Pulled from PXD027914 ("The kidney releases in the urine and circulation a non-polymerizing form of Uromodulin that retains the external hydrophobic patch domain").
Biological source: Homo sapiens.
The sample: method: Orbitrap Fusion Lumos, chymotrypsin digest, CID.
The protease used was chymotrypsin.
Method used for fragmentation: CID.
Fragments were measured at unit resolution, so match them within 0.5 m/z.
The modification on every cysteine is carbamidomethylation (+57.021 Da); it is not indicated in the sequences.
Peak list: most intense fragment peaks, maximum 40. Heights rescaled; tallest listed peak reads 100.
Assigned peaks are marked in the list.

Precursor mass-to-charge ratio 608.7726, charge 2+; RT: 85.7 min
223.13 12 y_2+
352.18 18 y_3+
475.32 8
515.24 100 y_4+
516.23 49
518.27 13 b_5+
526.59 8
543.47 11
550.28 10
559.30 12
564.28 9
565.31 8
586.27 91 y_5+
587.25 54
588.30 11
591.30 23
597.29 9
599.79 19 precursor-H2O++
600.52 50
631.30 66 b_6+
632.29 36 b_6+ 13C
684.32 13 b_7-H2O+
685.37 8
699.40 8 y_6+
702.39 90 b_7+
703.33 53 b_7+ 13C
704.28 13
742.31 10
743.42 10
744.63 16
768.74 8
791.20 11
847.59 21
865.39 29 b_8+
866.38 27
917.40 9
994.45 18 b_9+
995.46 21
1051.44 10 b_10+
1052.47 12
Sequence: VTDSDLAYEGF
Confidence: confident, 99%
Mods: none
Theoretical neutral mass: 1215.5295 Da
Error: +0.9 ppm
Intensity explained: 58%
Backbone bonds with an ion: 6 of 10
From protein: Cubilin (CUBN, O60494)
Protein's organism: Homo sapiens
Neutral mass: 1215.531 Da